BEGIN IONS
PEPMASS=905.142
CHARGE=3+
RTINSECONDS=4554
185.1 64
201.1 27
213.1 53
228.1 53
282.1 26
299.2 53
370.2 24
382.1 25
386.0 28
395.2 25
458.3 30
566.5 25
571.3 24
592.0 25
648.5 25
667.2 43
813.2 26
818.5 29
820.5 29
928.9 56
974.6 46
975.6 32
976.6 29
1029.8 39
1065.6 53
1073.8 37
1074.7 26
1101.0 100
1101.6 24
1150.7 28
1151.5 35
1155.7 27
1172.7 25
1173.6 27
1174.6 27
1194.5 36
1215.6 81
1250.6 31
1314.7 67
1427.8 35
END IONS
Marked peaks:
228.1,b2
282.1,b3-NH3
299.2,b3
395.2,b4-NH3
571.3,y4
1029.8,y18++ or y8
1065.6,y19++
1101.0,y20++
1151.5,y21++
1155.7,b22-H2O++
1173.6,b12
1215.6,y10
1314.7,y11
1427.8,y12
Candidates: {"INALTAASEAAC(+57.02)LIVSVDETIK(+57.02)NPR": 0.75, "INALTAASEAAC(+57.02)LIVSVD(+57.02)ETIKNPR": 0.05, "anything else": 0.20}
Source protein: T-complex protein 1 subunit eta (CCT7, Q99832)
Neutral mass: 2712.404 Da

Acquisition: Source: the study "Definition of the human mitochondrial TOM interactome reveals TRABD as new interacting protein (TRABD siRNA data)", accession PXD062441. The sample analysed here came from Homo sapiens. The study maps the human mitochondrial TOM complex interactome and identifies TRABD as a new interactor. In this dataset, HEK293 cells were treated with TRABD siRNA or non-targeting siRNA, SILAC labelled, and lysates were mixed to measure the effect of TRABD knockdown on the cellular proteome, in four biological replicates with a label switch. Conditions of this sample: strain: HEK293 Flp-In T-REx; material: whole cell lysate; medium: SILAC DMEM high glucose with 10% dialyzed FBS; time: 72 h after siRNA transfection; silac mix: TRABD siRNA versus non-targeting siRNA. The proteins underwent trypsin digestion. Instrument used: Orbitrap Ascend. Fragmentation used: HCD. Fragment m/z values are accurate only to about 0.5.